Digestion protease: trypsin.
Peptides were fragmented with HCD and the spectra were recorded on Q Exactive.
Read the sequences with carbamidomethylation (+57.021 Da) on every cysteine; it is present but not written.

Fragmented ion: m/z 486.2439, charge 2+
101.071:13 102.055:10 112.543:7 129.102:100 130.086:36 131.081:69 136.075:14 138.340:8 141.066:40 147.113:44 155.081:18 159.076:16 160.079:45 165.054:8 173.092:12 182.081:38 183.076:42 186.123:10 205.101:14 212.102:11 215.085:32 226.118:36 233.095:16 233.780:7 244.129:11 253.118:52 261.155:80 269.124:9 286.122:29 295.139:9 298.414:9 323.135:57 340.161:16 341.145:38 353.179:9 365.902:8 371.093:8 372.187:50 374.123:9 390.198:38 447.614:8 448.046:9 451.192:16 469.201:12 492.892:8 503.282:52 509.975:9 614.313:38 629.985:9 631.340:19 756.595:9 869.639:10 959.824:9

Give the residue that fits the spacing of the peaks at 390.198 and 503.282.
Subtraction gives 113.084, which matches the residue mass of leucine or isoleucine (L/I) (113.084).

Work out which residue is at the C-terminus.
The residue is lysine (K).

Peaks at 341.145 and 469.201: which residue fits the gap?
The peaks are 128.056 apart, matching glutamine (Q) with residue mass 128.059.

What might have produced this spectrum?
1. (-17.03)-QAGTQIENK, 99%

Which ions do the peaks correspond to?
| m/z | ion |
|---|---|
| 147.113 | y1+ |
| 261.155 | y2+ |
| 390.198 | y3+ |
| 503.282 | y4+ |
| 631.340 | y5+ |
| 183.076 | b2+ |
| 341.145 | b4+ |
| 469.201 | b5+ |
| 129.102 | y1-H2O+ |
| 130.086 | y1-NH3+ |
| 244.129 | y2-NH3+ |
| 372.187 | y3-H2O+ |
| 614.313 | y5-NH3+ |
| 323.135 | b4-H2O+ |
| 451.192 | b5-H2O+ |
| 155.081 | a2+ |
| 212.102 | a3+ |
| 131.081 | int. GT-CO |
| 141.066 | int. GT-H2O |
| 159.076 | int. GT |
| 101.071 | imm Q |
| 102.055 | imm E |

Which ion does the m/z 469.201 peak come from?
That peak, m/z 469.201, is b5+: the first 5 residues (QAGTQ), charge 1+.

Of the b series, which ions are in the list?
b2, b4 and b5.